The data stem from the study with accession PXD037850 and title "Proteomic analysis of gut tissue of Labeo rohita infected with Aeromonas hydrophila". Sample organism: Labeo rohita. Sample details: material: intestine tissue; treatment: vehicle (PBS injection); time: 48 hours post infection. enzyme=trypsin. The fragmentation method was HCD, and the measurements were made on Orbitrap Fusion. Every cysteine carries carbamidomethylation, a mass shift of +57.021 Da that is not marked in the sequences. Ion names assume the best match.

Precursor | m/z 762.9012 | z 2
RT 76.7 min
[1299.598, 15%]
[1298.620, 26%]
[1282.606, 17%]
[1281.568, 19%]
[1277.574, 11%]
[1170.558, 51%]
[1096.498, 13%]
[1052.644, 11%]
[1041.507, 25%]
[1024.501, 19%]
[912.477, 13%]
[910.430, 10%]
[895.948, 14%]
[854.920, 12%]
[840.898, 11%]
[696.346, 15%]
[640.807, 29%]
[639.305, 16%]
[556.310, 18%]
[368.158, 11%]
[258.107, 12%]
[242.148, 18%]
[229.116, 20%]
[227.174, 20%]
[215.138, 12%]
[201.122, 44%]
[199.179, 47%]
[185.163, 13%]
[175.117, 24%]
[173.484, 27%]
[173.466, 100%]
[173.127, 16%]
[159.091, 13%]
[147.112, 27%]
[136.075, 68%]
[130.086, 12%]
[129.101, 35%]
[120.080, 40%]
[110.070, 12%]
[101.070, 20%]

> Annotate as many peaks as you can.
{"147.112": "y1 +K", "556.310": "y4 +YFV", "912.477": "y7 +DLQ", "1170.558": "y9 +EE", "1298.620": "y10 +Q", "227.174": "b2 +IL", "129.101": "y1-H2O", "130.086": "y1-NH3", "1024.501": "y8-NH3", "640.807": "y10-H2O++", "199.179": "a2", "201.122": "int. DL-CO", "229.116": "int. DL", "242.148": "int. LQ", "258.107": "int. QE", "101.070": "imm. Q", "120.080": "imm. F", "136.075": "imm. Y"}

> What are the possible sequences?
ILQEEDLQYFVK
Conf.: 0.99

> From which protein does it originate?
NLR family CARD domain-containing protein 3 (H4Q32_030410, A0ABQ8L9C5), residues 127 to 138 (shared; other genes: 2).

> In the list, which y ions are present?
y1, y4, y7, y9 and y10.

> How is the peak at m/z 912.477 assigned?
m/z 912.477 represents y7, namely the last 7 residues (DLQYFVK), charge 1+.